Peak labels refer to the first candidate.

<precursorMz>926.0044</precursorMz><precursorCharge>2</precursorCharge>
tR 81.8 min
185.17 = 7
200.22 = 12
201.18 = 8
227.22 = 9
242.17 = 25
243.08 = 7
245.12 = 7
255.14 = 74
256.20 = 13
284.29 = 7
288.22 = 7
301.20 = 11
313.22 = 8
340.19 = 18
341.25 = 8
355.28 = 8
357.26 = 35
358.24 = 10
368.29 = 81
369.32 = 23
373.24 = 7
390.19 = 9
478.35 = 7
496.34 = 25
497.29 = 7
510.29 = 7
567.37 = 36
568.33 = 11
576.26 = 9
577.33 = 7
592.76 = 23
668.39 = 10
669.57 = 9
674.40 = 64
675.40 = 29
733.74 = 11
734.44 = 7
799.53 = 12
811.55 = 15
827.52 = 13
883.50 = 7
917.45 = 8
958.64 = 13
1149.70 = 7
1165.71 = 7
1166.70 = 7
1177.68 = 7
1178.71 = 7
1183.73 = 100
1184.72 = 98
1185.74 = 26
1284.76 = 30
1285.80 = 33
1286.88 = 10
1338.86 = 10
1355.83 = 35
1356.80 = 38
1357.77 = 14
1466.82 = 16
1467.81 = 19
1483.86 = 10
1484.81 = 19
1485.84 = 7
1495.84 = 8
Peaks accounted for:
357.26: y3
577.33: y5
674.40: y6
811.55: y7
958.64: y8
1183.73: y10
1284.76: y11
1355.83: y12
1483.86: y13
255.14: b2
368.29: b3
496.34: b4
567.37: b5
668.39: b6
1177.68: b10
242.17: y2-H2O
1165.71: y10-H2O
1166.70: y10-NH3
478.35: b4-H2O
227.22: a2
1149.70: a10
340.19: a3 or y3-NH3
1466.82: a13 or y13-NH3
358.24: y3 iso1
369.32: b3 iso1
497.29: b4 iso1
568.33: b5 iso1
675.40: y6 iso1
1178.71: b10 iso1
Proposed peptide: [Formyl]-LLLQATPQFHPGYPLK, 90%
Modified residues: formylation on the N-terminus
Elemental formula: C89H135N21O22
Monoisotopic mass: 1850.0091 Da
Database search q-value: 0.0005
From protein: Titin (TTN, Q8WZ42)
Species: Homo sapiens
Stretches of unproven order: L1-L2, P7-Q8, G12-Y13, P14-K16

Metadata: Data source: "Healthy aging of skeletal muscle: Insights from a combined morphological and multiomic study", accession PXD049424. Taxonomy: Homo sapiens. Protease for the digest: trypsin. Spectra from Orbitrap Fusion Lumos, fragmentation method HCD. Fragment masses are of low resolution, good to about 0.5 m/z.